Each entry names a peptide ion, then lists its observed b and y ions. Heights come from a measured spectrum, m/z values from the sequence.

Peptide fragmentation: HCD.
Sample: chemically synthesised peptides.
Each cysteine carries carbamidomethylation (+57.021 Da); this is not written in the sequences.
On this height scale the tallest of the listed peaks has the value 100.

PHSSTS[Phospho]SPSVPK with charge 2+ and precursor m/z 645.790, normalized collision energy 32
1056.46(13%) y10, 1047.41(9%) b10, 969.43(3%) y9,
948.35(2%) b9, 781.35(1%) y7, 614.35(6%) y6,
597.26(18%) y11(2+), 527.32(9%) y5, 409.18(2%) b4,
391.18(2%) y7(2+), 343.23(4%) y3, 322.15(5%) b3,
244.17(100%) y2, 235.12(66%) b2, 147.11(8%) y1

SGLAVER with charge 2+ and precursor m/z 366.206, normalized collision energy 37
644.37(12%) y6, 587.35(14%) y5, 474.27(100%) y4,
403.23(36%) y3, 304.16(16%) y2, 294.18(2%) y5(2+),
258.14(11%) b3, 175.12(70%) y1, 145.06(15%) b2

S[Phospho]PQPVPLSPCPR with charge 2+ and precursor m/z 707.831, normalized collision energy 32
1150.60(2%) y10, 1022.55(100%) y9, 925.49(3%) y8,
826.42(55%) y7, 729.37(2%) y6, 616.29(9%) y5,
589.24(2%) b5, 529.26(8%) y4, 413.72(11%) y7(2+),
393.12(16%) b3, 272.17(2%) y2, 265.06(4%) b2,
175.12(1%) y1

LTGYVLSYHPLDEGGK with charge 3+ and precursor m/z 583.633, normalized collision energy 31
1314.67(3%) y12, 1215.60(21%) y11, 1102.52(37%) y10,
1015.48(17%) y9, 852.42(31%) y8, 818.40(33%) y15(2+),
801.89(2%) b15(2+), 767.88(63%) y14(2+), 739.37(14%) y13(2+),
715.36(100%) y7, 657.84(38%) y12(2+), 618.31(6%) y6,
608.30(56%) y11(2+), 566.30(2%) b10(2+), 551.76(24%) y10(2+),
534.29(3%) b5, 508.25(5%) y9(2+), 505.23(11%) y5,
435.22(5%) b4, 426.71(12%) y8(2+), 390.20(33%) y4,
358.18(5%) y7(2+), 272.16(4%) b3, 261.16(20%) y3,
215.14(47%) b2, 204.13(8%) y2, 147.11(18%) y1,
131.08(2%) y3(2+)

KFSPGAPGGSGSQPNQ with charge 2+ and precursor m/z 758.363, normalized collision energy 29
1158.55(51%) b13, 1153.52(6%) y13, 1030.50(6%) b12,
943.46(4%) b11, 928.41(31%) y10, 886.44(4%) b10,
831.36(1%) y9, 799.41(3%) b9, 774.34(2%) y8,
742.39(1%) b8, 685.33(4%) b15(2+), 628.31(2%) b14(2+),
588.31(42%) b6, 579.78(3%) b13(2+), 517.28(2%) b5,
486.23(2%) y4, 363.20(13%) b3, 358.17(100%) y3,
276.17(5%) b2, 261.12(13%) y2, 147.08(8%) y1

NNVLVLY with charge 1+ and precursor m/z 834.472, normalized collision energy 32
653.40(2%) b6, 540.31(12%) b5, 441.25(42%) b4,
328.16(100%) b3, 295.17(7%) y2, 229.09(46%) b2,
182.08(2%) y1

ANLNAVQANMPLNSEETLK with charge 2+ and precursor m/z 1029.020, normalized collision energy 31
1644.83(4%) y15, 1573.79(14%) y14, 1474.72(30%) y13,
1346.66(33%) y12, 1275.62(28%) y11, 1161.58(26%) y10,
1030.54(100%) y9, 1027.50(6%) b10, 933.49(3%) y8,
896.46(3%) b9, 820.40(18%) y7, 782.42(6%) b8,
711.38(6%) b7, 706.36(19%) y6, 619.33(6%) y5,
583.32(14%) b6, 490.29(8%) y4, 484.25(49%) b5,
413.21(22%) b4, 361.24(6%) y3, 299.17(36%) b3,
260.20(7%) y2, 186.09(48%) b2, 147.11(11%) y1

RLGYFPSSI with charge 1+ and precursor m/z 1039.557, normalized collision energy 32
908.46(43%) b8, 883.46(7%) y8, 821.43(15%) b7,
734.40(8%) b6, 637.35(46%) b5, 550.29(39%) y5,
490.28(21%) b4, 403.22(100%) y4, 327.21(10%) b3,
306.17(7%) y3, 270.19(20%) b2, 219.13(5%) y2

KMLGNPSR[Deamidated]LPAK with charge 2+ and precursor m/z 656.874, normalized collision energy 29
1184.65(24%) y11, 1166.64(8%) b11, 1053.61(43%) y10,
998.55(33%) b9, 940.52(34%) y9, 885.46(6%) b8,
883.50(9%) y8, 769.46(52%) y7, 728.38(2%) b7,
672.40(2%) y6, 592.83(6%) y11(2+), 583.82(2%) b11(2+),
544.29(13%) b5, 499.78(2%) b9(2+), 430.25(7%) b4,
428.29(46%) y4, 385.23(2%) y7(2+), 373.23(17%) b3,
315.20(100%) y3, 260.14(13%) b2, 218.15(7%) y2,
147.11(18%) y1

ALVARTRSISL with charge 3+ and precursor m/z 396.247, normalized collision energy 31
676.40(2%) y6, 558.35(29%) y10(2+), 528.32(4%) b10(2+),
501.81(100%) y9(2+), 484.80(2%) b9(2+), 452.27(12%) y8(2+),
428.26(3%) b8(2+), 384.75(2%) b7(2+), 219.13(6%) y2,
185.13(9%) b2, 132.10(6%) y1

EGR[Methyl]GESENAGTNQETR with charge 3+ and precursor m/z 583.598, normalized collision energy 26
1216.52(2%) b12, 1102.48(3%) b11, 1001.43(9%) b10,
990.46(10%) y9, 944.41(22%) b9, 876.42(20%) y8,
873.37(25%) b8, 805.38(100%) y7, 759.33(40%) b7,
748.36(36%) y6, 672.79(3%) b13(2+), 647.31(53%) y5,
630.28(21%) b6, 551.74(11%) b11(2+), 533.27(24%) y4,
501.22(12%) b10(2+), 495.73(8%) y9(2+), 472.71(42%) b9(2+),
438.71(12%) y8(2+), 437.19(51%) b8(2+), 405.21(15%) y3,
403.19(16%) y7(2+), 380.17(9%) b7(2+), 374.68(15%) y6(2+),
324.16(14%) y5(2+), 315.65(2%) b6(2+), 276.17(12%) y2,
175.12(3%) y1

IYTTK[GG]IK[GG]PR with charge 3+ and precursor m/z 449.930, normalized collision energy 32
1071.63(3%) y7, 970.58(14%) y6, 869.53(25%) y5,
721.39(3%) b5, 627.39(94%) y4, 617.85(6%) y8(2+),
536.32(16%) y7(2+), 514.31(86%) y3, 485.79(30%) y6(2+),
435.27(28%) y5(2+), 378.20(1%) b3, 314.20(2%) y4(2+),
277.15(16%) b2, 272.17(100%) y2, 257.66(1%) y3(2+),
175.12(10%) y1, 136.59(1%) y2(2+)

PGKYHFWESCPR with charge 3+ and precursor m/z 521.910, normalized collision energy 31
1281.55(3%) y9, 1118.48(6%) y8, 981.42(33%) y7,
834.36(87%) y6, 733.84(100%) y11(2+), 730.37(10%) b6,
705.32(15%) y10(2+), 648.28(93%) y5, 641.28(13%) y9(2+),
583.30(23%) b5, 559.75(21%) y8(2+), 523.25(15%) b8(2+),
519.23(64%) y4, 491.22(4%) y7(2+), 458.73(15%) b7(2+),
446.24(7%) b4, 432.20(9%) y3, 417.68(4%) y6(2+),
365.69(35%) b6(2+), 292.15(14%) b5(2+), 283.18(6%) b3,
272.17(13%) y2, 175.12(16%) y1, 155.08(11%) b2

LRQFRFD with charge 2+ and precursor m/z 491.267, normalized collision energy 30
712.34(55%) y5, 584.28(17%) y4, 545.32(11%) b4,
437.21(5%) y3, 434.72(12%) y6(2+), 424.75(37%) b6(2+),
398.25(8%) b3, 356.67(1%) y5(2+), 351.21(100%) b5(2+),
281.11(28%) y2, 270.19(16%) b2, 134.04(9%) y1